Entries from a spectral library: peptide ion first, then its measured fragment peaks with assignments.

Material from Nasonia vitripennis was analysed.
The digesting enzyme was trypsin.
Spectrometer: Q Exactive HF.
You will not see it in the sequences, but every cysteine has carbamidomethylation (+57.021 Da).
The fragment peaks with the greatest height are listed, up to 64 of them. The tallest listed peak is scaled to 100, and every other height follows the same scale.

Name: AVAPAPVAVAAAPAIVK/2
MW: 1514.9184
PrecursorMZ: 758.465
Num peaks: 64
110.07 19
115.09 12
120.08 37
129.10 49 y(1)-H2O
130.09 15 y(1)-NH3
136.08 36
141.10 32 internal-AP-CO
143.12 35 a(2)
147.11 30 y(1)
169.10 69 internal-AP
169.13 48 internal-PV-CO
171.11 84 b(2)
171.15 25
175.12 28
197.13 56 internal-PV
201.12 23
219.15 18
240.13 48 internal-APA
242.15 42 b(3)
246.18 17 y(2)
266.15 13 internal-PAP
268.16 64 internal-VAP
272.17 43
296.16 15
304.16 17
313.19 13 internal-AVAA
337.22 12
339.20 37 b(4)
339.24 13
365.22 29 internal-PAPV
367.23 29 internal-PVAV
382.25 13
410.24 21 b(5)
428.26 17
436.25 34 internal-PAPVA
438.27 25 internal-PVAVA
509.31 17 internal-PVAVAA
527.35 64 y(5)
535.33 20 internal-PAPVAV
553.85 100 y(12) 2+
556.32 14
580.35 22
598.39 36 y(6)
606.36 21 b(7)
619.28 22
629.36 27
637.89 23 y(14) 2+
669.43 53 y(7)
673.41 17 y(15) 2+
677.40 13 b(8)
740.47 98 y(8)
742.36 12
748.30 22
748.44 13
839.53 62 y(9)
843.44 12
895.40 42
910.57 88 y(10)
920.48 12
1008.48 23
1009.68 14
1106.69 100 y(12)
1177.73 16 y(13)
1274.78 34 y(14)
Probability: 99%